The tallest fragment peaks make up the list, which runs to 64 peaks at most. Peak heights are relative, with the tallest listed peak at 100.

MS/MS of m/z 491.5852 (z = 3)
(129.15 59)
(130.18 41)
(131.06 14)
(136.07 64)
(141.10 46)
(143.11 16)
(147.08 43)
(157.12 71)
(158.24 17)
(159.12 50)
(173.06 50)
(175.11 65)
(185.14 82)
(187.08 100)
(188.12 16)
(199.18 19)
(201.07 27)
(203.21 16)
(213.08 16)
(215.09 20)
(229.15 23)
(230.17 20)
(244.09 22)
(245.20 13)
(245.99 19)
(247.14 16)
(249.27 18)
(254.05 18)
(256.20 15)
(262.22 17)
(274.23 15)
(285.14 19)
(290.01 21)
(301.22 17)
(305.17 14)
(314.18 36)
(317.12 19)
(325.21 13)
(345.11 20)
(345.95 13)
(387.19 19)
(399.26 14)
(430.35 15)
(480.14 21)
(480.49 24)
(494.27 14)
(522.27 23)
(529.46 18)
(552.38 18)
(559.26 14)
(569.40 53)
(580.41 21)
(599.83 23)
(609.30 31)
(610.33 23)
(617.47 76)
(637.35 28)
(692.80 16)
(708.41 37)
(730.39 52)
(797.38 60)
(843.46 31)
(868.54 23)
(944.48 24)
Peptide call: ADGDGLTLLHYAAR - confident
PTMs: none; Mass error: -5.5 ppm; Share of listed intensity explained: 34%; Cleavages seen: 10 of 13; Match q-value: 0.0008; Species: Prymnesium parvum; Order not fixed by the main ion series: A1-D2, D4-G5
Interpreted peaks: 136.07 [immonium Y] | 157.12 [y1-18] | 159.12 [a2] | 175.11 [y1] | 187.08 [b2] | 229.15 [y2-17] | 244.09 [b3] | 317.12 [y3] | 480.14 [y4] | 529.46 [y9^2+] | 617.47 [y5] | 730.39 [y6] | 843.46 [y7] | 944.48 [y8]

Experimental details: The specimen is from Prymnesium parvum. Conditions of this sample: strain: 12B1; material: lyophilized cell pellet; extract: tryptic peptides (urea/SDS lysate). The peptides result from digestion with trypsin. Instrument used: Orbitrap Fusion. Fragmentation used: HCD. Fragments were measured at unit resolution, so match them within 0.5 m/z.